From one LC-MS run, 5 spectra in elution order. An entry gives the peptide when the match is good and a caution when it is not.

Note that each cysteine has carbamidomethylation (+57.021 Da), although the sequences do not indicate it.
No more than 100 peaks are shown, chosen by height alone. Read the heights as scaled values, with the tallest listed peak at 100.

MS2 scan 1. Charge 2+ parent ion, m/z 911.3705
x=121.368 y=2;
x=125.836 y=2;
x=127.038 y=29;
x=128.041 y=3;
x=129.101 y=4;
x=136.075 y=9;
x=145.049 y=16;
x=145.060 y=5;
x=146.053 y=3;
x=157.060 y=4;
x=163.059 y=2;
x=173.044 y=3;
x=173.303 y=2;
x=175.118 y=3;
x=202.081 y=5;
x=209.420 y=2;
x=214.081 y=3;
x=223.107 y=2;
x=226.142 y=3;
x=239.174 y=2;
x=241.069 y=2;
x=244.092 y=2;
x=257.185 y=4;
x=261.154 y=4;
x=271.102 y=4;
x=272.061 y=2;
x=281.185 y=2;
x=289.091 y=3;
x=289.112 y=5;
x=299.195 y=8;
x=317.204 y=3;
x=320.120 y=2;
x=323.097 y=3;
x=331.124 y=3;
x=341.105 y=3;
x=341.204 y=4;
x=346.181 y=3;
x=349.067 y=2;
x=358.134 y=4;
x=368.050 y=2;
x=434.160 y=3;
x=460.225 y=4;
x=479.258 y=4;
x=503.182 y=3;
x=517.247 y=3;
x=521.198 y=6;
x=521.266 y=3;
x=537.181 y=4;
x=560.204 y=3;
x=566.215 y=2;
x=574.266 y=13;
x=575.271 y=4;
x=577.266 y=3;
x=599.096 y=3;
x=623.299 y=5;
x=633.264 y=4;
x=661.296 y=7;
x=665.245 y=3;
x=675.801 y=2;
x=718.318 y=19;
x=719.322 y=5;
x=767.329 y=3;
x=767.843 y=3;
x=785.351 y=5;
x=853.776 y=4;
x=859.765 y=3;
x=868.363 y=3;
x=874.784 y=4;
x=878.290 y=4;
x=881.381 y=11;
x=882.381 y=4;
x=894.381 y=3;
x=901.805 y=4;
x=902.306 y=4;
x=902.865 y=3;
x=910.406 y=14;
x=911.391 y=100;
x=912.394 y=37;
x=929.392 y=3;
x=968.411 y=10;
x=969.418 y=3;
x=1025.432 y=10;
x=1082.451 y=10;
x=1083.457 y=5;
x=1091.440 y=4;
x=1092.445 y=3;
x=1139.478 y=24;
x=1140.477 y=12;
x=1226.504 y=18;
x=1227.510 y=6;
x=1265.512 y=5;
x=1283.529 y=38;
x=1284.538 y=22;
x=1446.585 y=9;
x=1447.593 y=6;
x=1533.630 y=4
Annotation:
m/z 175.118: y1 +R
m/z 346.181: y4 +GGG
m/z 460.225: y6 +GG
m/z 517.247: y7 +G
m/z 574.266: y8 +G
m/z 661.296: y9 +S
m/z 718.318: y10 +G
m/z 881.381: y11 +Y
m/z 968.411: y12 +S
m/z 1025.432: y13 +G
m/z 1082.451: y14 +G
m/z 1139.478: y15 +G
m/z 1226.504: y16 +S
m/z 1283.529: y17 +G
m/z 1446.585: y18 +Y
m/z 1533.630: y19 +S
m/z 145.060: b2 +SG
m/z 202.081: b3 +G
m/z 289.112: b4 +S
m/z 1265.512: y17-H2O
m/z 633.264: y17-H2O++
m/z 271.102: b4-H2O
m/z 358.134: b5-H2O
m/z 521.198: b6-H2O
m/z 665.245: b8-H2O
m/z 902.865: precursor-NH3++
m/z 136.075: imm(Y)
m/z 575.271: y8 M+1
m/z 719.322: y10 M+1
m/z 882.381: y11 M+1
m/z 969.418: y12 M+1
m/z 1083.457: y14 M+1
m/z 1140.477: y15 M+1
m/z 1227.510: y16 M+1
m/z 1284.538: y17 M+1
m/z 1447.593: y18 M+1
Best match: SGGSSYGSGGGSYGSGGGGGGGR (near certain, 99%)
Formula: C70H104N26O32; Share of listed intensity explained: 46%; Precursor neutral mass: 1820.726 Da

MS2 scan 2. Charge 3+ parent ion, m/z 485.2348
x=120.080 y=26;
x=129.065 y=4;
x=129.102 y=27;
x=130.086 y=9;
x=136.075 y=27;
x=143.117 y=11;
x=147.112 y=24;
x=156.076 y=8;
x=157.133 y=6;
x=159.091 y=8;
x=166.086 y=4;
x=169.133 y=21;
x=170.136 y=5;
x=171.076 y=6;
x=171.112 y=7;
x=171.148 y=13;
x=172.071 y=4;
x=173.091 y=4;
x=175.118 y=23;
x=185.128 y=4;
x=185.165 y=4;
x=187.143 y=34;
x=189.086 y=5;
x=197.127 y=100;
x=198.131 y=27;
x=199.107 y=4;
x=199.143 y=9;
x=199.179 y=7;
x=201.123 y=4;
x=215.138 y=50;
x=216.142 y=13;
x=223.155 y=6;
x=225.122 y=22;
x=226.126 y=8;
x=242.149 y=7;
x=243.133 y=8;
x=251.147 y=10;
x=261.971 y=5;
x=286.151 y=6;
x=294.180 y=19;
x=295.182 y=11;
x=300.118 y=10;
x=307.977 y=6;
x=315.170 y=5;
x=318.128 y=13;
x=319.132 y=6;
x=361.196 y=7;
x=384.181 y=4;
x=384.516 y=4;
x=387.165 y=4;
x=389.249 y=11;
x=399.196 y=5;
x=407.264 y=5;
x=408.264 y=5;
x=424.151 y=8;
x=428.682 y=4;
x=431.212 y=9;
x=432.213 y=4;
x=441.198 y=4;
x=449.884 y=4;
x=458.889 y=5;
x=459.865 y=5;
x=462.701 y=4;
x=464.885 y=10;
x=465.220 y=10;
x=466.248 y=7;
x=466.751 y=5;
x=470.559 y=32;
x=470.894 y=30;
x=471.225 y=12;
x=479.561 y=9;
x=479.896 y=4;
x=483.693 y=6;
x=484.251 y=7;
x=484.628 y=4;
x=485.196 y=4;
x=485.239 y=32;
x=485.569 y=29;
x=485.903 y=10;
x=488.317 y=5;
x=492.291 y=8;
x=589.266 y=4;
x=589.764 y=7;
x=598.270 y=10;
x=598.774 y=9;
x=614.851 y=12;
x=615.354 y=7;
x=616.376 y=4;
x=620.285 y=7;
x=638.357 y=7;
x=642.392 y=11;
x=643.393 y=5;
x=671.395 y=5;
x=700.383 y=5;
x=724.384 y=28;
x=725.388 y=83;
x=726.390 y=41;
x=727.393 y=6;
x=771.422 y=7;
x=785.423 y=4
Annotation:
m/z 175.118: y1 +R
m/z 389.249: y3 +LT
m/z 488.317: y4 +V
m/z 616.376: y5 +Q
m/z 620.285: y10++
m/z 215.138: b2 +TI
m/z 197.127: b2-H2O
m/z 441.198: b4-NH3
m/z 187.143: a2
m/z 479.561: precursor-NH3+++
m/z 198.131: b2-H2O M+1
m/z 216.142: b2 M+1
m/z 479.896: precursor-NH3+++ M+1
Best match: TINEVENQVLTR with a calcium ion in place of two protons (+37.947 Da); the site is not settled (toss-up, 40%) / something unlisted (toss-up, 60%)
Precursor neutral mass: 1452.683 Da

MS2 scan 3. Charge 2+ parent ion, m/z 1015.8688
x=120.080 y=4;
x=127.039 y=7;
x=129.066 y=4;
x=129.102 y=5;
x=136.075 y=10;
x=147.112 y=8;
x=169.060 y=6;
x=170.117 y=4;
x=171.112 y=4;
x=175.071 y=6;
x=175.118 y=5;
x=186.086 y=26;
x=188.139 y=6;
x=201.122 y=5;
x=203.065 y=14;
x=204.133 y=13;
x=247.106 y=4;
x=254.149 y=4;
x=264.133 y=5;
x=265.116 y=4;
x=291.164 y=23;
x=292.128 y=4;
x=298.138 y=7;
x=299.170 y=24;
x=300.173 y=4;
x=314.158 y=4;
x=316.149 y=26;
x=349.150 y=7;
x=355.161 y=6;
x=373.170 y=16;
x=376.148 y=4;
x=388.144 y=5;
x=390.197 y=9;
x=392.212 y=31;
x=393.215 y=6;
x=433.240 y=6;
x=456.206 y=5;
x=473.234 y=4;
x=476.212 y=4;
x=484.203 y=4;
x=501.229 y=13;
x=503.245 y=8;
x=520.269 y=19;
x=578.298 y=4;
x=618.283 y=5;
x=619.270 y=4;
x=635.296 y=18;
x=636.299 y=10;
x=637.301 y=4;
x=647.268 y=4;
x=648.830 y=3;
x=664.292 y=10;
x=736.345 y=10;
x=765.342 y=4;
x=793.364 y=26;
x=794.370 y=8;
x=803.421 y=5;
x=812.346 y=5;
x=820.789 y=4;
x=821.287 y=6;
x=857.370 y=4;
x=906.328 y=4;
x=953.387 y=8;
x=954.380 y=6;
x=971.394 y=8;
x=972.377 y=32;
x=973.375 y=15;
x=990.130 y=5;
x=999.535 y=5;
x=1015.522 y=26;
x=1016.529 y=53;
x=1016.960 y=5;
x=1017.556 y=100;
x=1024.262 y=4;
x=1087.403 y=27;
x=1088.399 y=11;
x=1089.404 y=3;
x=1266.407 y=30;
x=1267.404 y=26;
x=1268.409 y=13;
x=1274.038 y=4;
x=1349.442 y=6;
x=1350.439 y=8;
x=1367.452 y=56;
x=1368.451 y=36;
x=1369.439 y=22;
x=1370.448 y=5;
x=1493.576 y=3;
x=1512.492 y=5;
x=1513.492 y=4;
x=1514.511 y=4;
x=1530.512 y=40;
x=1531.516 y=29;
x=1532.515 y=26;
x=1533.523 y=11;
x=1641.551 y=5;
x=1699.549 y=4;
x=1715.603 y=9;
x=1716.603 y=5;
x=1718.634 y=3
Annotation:
m/z 147.112: y1 +K
m/z 204.133: y2 +G
m/z 291.164: y3 +S
m/z 392.212: y4 +T
m/z 520.269: y5 +Q
m/z 635.296: y6 +D
m/z 736.345: y7 +T
m/z 793.364: y8 +G
m/z 953.387: y9 +C
m/z 1266.407: y11 +CD(+37.95)
m/z 1367.452: y12 +T
m/z 1530.512: y13 +Y
m/z 1715.603: y15 +GQ
m/z 203.065: b2 +SD
m/z 316.149: b3 +I
m/z 373.170: b4 +G
m/z 501.229: b5 +Q
m/z 664.292: b6 +Y
m/z 765.342: b7 +T
m/z 129.102: y1-H2O
m/z 503.245: y5-NH3
m/z 1349.442: y12-H2O
m/z 1350.439: y12-NH3
m/z 1512.492: y13-H2O
m/z 1641.551: y14-NH3
m/z 820.789: y14-H2O++
m/z 906.328: y16-NH3++
m/z 298.138: b3-H2O
m/z 355.161: b4-H2O
m/z 484.203: b5-NH3
m/z 647.268: b6-NH3
m/z 175.071: a2
m/z 473.234: a5
m/z 636.299: a6
m/z 171.112: internal IG
m/z 186.086: internal GQ
m/z 247.106: internal YT-H2O
m/z 264.133: internal QY-CO
m/z 265.116: internal YT
m/z 292.128: internal QY
m/z 299.170: internal IGQ
m/z 349.150: internal GQY
m/z 136.075: imm(Y)
m/z 300.173: internal IGQ M+1
m/z 393.215: y4 M+1
m/z 637.301: a6 M+1
m/z 794.370: y8 M+1
m/z 821.287: y14-H2O++ M+1
m/z 1267.404: y11 M+1
m/z 1268.409: y11 M+2
m/z 1368.451: y12 M+1
m/z 1513.492: y13-H2O M+1
m/z 1531.516: y13 M+1
m/z 1532.515: y13 M+2
m/z 1533.523: y13 M+3
m/z 1716.603: y15 M+1
Best match: SDIGQYTCDCGTDQTSGK, carrying a calcium ion in place of two protons (+37.947 Da) at an undetermined site (very likely, 90%)
Precursor neutral mass: 2029.723 Da

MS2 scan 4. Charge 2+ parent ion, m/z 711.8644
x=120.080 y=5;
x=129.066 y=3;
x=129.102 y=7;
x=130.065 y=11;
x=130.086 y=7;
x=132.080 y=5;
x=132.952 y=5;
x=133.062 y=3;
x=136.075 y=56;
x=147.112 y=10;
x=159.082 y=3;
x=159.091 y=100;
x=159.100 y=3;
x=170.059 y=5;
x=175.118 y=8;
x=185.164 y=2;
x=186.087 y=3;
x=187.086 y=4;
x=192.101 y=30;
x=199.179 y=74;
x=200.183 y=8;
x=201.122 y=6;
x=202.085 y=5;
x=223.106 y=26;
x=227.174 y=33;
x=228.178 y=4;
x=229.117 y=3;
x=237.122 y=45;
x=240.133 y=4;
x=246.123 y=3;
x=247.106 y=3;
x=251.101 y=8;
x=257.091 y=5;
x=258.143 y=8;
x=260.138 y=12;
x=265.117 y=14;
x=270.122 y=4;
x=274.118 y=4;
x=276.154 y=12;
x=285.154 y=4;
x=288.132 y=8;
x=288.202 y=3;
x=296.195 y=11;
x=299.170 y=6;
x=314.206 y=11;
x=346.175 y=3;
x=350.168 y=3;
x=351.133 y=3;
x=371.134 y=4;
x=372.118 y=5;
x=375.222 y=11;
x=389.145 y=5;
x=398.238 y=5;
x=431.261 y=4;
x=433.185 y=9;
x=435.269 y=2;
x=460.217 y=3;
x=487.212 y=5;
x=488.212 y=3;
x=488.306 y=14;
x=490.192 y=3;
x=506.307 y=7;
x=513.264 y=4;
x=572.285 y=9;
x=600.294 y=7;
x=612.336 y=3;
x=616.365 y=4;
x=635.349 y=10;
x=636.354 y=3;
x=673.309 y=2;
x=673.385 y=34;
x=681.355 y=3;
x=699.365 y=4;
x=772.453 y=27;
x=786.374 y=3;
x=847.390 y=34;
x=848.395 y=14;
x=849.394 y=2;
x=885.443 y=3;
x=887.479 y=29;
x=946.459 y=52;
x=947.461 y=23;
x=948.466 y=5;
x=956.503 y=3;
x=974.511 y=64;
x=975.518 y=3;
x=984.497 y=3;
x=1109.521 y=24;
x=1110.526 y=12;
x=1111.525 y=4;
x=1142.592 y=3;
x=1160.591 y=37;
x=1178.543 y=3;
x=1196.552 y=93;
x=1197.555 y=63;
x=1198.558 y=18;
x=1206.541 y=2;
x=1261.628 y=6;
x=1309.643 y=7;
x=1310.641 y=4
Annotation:
m/z 175.118: y1 +R
m/z 288.202: y2 +I
m/z 435.269: y3 +F
m/z 506.307: y4 +A
m/z 635.349: y5 +E
m/z 847.390: y7 +D(-18.01)D
m/z 946.459: y8 +V
m/z 1109.521: y9 +Y
m/z 1196.552: y10 +S
m/z 1309.643: y11 +L
m/z 227.174: b2 +LL
m/z 314.206: b3 +S
m/z 1178.543: y10-H2O
m/z 296.195: b3-H2O
m/z 199.179: a2
m/z 350.168: internal SYV
m/z 120.080: imm(F)
m/z 136.075: imm(Y)
m/z 200.183: a2 M+1
m/z 228.178: b2 M+1
m/z 636.354: y5 M+1
m/z 848.395: y7 M+1
m/z 849.394: y7 M+2
m/z 947.461: y8 M+1
m/z 948.466: y8 M+2
m/z 1110.526: y9 M+1
m/z 1111.525: y9 M+2
m/z 1197.555: y10 M+1
m/z 1198.558: y10 M+2
m/z 1310.641: y11 M+1
Best match: LLSYVD(-18.01)DEAFIR (toss-up, 45%) / LLSYVDD(-18.01)EAFIR (toss-up, 45%)
The fragments leave the site open.
Precursor neutral mass: 1421.714 Da

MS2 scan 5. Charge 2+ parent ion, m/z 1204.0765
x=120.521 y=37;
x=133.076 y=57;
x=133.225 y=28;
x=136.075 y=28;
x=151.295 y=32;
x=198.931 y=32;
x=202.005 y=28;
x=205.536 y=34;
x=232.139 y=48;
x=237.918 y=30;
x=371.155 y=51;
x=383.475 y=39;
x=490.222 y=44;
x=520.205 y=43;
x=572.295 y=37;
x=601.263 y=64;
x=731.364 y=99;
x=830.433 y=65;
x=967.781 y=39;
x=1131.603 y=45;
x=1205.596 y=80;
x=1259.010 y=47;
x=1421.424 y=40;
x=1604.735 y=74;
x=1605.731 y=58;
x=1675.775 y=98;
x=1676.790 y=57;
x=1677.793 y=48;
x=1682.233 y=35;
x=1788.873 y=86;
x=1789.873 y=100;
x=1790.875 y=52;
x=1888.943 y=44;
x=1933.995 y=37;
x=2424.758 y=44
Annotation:
m/z 232.139: y2 +GR
m/z 490.222: y4 +EE
m/z 731.364: y7 +AAV
m/z 830.433: y8 +V
m/z 1131.603: y11 +STI
m/z 1604.735: y15
m/z 1675.775: y16 +A
m/z 1788.873: y17 +L
m/z 520.205: b5
m/z 371.155: b4-H2O
m/z 601.263: b6-H2O
m/z 1605.731: y15 M+1
m/z 1676.790: y16 M+1
m/z 1677.793: y16 M+2
m/z 1789.873: y17 M+1
m/z 1790.875: y17 M+2
Best match: TASEMVLADD(-18.01)NFSTIVAAVEEGR (long shot, 20%) / TASEMVLAD(-18.01)DNFSTIVAAVEEGR (long shot, 20%) / something unlisted (toss-up, 60%)
The fragments leave the site open.
Precursor neutral mass: 2406.138 Da

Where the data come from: Sample source (organism): Mus musculus. Quadriceps lysate (1 mg protein) enriched on multiplexed kinase inhibitor beads, then reduced, alkylated and digested with trypsin; C18 cleanup; nanoLC C18 120-min gradient; Orbitrap data-dependent acquisition with HCD. Recorded for this sample: strain: C57BL/6J; material: quadriceps muscle; extract: multiplexed kinase inhibitor bead enrichment. The digestion used trypsin. Setup: Q Exactive HF, HCD.